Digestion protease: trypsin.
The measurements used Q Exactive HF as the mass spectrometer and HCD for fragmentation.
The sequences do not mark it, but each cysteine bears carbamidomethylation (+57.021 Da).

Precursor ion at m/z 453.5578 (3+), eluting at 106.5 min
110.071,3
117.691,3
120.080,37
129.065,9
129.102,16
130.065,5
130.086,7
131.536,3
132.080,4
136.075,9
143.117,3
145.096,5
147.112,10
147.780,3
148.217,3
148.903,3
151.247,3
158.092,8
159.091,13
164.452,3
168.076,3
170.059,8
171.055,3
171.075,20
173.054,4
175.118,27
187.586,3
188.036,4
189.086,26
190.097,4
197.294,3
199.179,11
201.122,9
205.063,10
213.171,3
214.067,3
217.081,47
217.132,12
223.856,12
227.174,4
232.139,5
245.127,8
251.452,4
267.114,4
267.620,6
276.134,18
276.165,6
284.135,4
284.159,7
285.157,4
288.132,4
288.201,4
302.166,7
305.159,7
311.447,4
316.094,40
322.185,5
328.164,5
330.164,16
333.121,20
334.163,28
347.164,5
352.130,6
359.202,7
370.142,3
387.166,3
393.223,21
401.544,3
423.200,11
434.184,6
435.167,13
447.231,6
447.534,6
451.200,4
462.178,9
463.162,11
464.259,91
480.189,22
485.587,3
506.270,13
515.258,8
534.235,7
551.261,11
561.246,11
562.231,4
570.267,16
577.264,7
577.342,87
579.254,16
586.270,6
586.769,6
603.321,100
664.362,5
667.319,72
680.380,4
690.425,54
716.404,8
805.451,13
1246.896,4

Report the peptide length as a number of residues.
It has 11 residues.

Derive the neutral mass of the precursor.
Applying (m/z − 1.00728) × 3 yields 1357.652 Da.

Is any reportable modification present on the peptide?
Yes, it has oxidation on M3 and oxidation on M9.

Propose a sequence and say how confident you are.
QGM(+15.99)FVIPFM(+15.99)TR - very strong

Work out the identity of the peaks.
imm F = 120.080; a(2) = 158.092; b(2)-H2O = 168.076; y(1) = 175.118; y(2) = 276.165; y(5)-CH4SO 2+ = 302.166; b(3)-NH3 = 316.094; b(3) = 333.121; y(5) 2+ = 334.163; internal-GM(+15.99)F = 352.130; y(3)-CH4SO = 359.202; y(3) = 423.200; internal-GM(+15.99)FV = 451.200; b(4)-H2O = 462.178; b(4)-NH3 = 463.162; b(4) = 480.189; y(4)-CH4SO = 506.270; b(5)-CH4SO = 515.258; a(5) = 551.261; b(5)-H2O = 561.246; b(5)-NH3 = 562.231; y(4) = 570.267; b(5) = 579.254; y(5)-CH4SO = 603.321; y(5) = 667.319; y(6)-CH4SO = 716.404

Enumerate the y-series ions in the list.
y1, y2, y3, y4 and y5.

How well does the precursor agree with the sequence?
The error is -0.5 ppm relative to the theoretical m/z of 453.5580.